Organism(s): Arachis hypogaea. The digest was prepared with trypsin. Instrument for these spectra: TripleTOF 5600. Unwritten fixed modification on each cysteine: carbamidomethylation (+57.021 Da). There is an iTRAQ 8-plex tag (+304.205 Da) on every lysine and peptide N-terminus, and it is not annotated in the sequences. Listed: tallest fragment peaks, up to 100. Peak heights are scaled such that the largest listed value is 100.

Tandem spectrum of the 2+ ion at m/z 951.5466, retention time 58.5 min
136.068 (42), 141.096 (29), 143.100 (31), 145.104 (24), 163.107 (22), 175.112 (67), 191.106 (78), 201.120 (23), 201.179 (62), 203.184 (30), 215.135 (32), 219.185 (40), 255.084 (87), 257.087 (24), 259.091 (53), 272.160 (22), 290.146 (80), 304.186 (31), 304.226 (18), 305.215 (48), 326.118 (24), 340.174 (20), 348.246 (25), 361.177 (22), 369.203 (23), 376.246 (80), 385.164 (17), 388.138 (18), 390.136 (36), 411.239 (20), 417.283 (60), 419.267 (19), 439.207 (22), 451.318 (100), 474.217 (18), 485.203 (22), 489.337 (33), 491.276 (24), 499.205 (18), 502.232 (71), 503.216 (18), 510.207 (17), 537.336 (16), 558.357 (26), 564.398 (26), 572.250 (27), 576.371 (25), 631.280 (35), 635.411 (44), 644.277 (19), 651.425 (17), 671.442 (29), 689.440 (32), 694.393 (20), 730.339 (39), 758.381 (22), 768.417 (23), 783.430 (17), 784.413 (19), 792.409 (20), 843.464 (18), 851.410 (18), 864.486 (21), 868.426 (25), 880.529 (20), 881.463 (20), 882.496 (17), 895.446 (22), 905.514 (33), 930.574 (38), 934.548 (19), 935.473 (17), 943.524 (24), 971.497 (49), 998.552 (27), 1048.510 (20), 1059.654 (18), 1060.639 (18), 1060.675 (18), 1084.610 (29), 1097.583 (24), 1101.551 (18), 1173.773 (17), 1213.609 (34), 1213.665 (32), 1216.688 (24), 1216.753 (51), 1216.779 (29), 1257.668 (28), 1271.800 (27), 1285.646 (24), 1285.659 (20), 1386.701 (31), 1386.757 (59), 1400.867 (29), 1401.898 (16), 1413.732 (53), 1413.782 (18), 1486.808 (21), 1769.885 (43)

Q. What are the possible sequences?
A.
1. ALSILEQLVEPDDR | firm, 99%

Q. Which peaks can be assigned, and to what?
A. 290.146 [y2], 502.232 [y4], 631.280 [y5], 730.339 [y6], 971.497 [y8], 1213.609 [y10], 1413.732 [y12], 376.246 [b1], 489.337 [b2], 576.371 [b3], 689.440 [b4], 1059.654 [b7], 1271.800 [b9], 1400.867 [b10], 485.203 [y4-NH3], 558.357 [b3-H2O], 671.442 [b4-H2O], 305.215 [cleaved tag]

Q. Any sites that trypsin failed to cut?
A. It has none.

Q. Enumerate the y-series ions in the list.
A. y2, y4, y5, y6, y8, y10 and y12.

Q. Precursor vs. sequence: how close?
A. The theoretical value, m/z 951.5279, yields a relative error of +19.6 ppm.